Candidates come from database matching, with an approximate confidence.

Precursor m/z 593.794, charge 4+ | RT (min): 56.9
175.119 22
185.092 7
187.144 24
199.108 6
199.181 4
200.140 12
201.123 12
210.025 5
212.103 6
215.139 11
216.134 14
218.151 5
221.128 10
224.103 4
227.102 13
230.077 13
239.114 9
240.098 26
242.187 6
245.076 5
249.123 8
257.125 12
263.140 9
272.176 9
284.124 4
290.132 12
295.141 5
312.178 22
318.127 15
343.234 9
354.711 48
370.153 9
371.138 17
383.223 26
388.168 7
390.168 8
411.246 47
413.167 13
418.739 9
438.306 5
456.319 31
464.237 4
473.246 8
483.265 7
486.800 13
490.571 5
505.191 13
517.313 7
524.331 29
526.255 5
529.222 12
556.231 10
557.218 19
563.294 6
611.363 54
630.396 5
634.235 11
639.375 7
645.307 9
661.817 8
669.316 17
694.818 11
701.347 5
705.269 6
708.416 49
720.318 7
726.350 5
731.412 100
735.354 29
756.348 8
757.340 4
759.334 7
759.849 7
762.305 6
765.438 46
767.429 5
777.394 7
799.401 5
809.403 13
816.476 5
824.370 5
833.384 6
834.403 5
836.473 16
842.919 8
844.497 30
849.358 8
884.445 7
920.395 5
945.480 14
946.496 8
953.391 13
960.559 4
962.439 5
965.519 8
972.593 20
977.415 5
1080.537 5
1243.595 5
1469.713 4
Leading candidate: QQMWISKPEYDEAGPSIVHR picked at isotope +1
Conf.: 90%
PTMs: none | Molecular formula: C105H159N29O32S | Calculated mass: 2370.1427 Da | Intensity explained: 57% | Bond coverage: 16 of 19 | Source protein: Actin, gamma-enteric smooth muscle (ACTG2, P63267) | Position in protein: 354-373 | Residues whose order the peaks leave open: W4-I5, P8-E9
Peak assignments: 175.119 -> y1 | 185.092 -> int(PS) | 199.108 -> int(PE-28) | 201.123 -> int(IS) | 216.134 -> int(SK) | 227.102 -> int(PE) | 239.114 -> b2-18 | 240.098 -> b2-17 | 245.076 -> int(DE) | 257.125 -> b2 | 290.132 -> int(MW-28) | 312.178 -> y2 | 318.127 -> int(MW) | 354.711 -> y6^2+ | 370.153 -> b3-18 | 371.138 -> b3-17 | 383.223 -> y7^2+ | 388.168 -> b3 | 390.168 -> int(PEY) | 411.246 -> y3 | 418.739 -> y8^2+ | 483.265 -> y9^2+ | 490.571 -> y13^3+ | 505.191 -> int(PEYD) | 524.331 -> y4 | 556.231 -> b4-18 | 557.218 -> b4-17 | 611.363 -> y5 | 634.235 -> int(PEYDE) | 669.316 -> b5-18 | 694.818 -> b11-18^2+ | 705.269 -> int(PEYDEA) | 708.416 -> y6 | 726.350 -> y13-18^2+ | 735.354 -> y13^2+ | 756.348 -> b6-18 | 757.340 -> b6-17 | 759.334 -> b12-18^2+ | 765.438 -> y7 | 799.401 -> y14^2+ | 834.403 -> y15-17^2+ | 836.473 -> y8 | 842.919 -> y15^2+ | 884.445 -> b7-18 | 965.519 -> y9 | 1080.537 -> y10 | 1243.595 -> y11 | 1469.713 -> y13

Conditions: This one is from Homo sapiens. Sample conditions: material: lung tissue; clinical group: lung adenocarcinoma tumor; method: nanoLC-MS/MS, Q Exactive Plus, data-dependent, label-free. MS2 fragmentation method: HCD.